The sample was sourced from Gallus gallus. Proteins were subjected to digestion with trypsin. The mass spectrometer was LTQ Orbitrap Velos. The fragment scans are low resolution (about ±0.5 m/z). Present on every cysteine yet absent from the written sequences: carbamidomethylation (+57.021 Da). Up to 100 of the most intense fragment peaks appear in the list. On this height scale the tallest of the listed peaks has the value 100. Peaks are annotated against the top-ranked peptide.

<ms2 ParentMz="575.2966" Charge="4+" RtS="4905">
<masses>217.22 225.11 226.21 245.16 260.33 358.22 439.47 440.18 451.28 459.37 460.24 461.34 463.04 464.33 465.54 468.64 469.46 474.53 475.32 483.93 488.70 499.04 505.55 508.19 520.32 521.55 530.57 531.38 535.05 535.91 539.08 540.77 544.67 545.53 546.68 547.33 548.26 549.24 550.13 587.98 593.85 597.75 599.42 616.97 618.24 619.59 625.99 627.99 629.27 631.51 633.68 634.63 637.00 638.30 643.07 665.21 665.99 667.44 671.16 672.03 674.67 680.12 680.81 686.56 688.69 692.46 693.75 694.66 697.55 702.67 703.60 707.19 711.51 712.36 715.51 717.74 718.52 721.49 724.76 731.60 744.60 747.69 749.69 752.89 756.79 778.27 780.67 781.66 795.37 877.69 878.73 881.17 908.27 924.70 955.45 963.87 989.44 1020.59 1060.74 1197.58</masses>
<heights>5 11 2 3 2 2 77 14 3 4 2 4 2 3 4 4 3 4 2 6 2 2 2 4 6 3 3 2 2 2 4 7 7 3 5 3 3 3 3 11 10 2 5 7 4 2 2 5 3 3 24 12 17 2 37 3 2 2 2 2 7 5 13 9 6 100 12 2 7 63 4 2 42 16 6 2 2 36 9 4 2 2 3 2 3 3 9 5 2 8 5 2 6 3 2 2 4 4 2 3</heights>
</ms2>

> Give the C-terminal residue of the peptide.
K, that is, lysine.

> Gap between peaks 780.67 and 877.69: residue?
The interval measures 97.02 and matches proline (P), residue mass 97.05.

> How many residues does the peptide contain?
The peptide is 19 residues long.

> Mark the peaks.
[(633.68, "y5+"), (780.67, "y6+"), (877.69, "y7+"), (439.47, "y7++"), (692.46, "y17+++"), (721.49, "y18+++"), (225.11, "b2+"), (451.28, "b4+"), (643.07, "b11++"), (711.51, "b12++"), (593.85, "b15+++"), (680.81, "b17+++"), (702.67, "b12-H2O++"), (587.98, "y14+++ or b15-H2O+++"), (634.63, "y5+ isotope"), (781.66, "y6+ isotope"), (878.73, "y7+ isotope")]

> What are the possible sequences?
HSPESEQFRADHPFLFLIK
Match probability: 0.99
Other possibilities: none in contention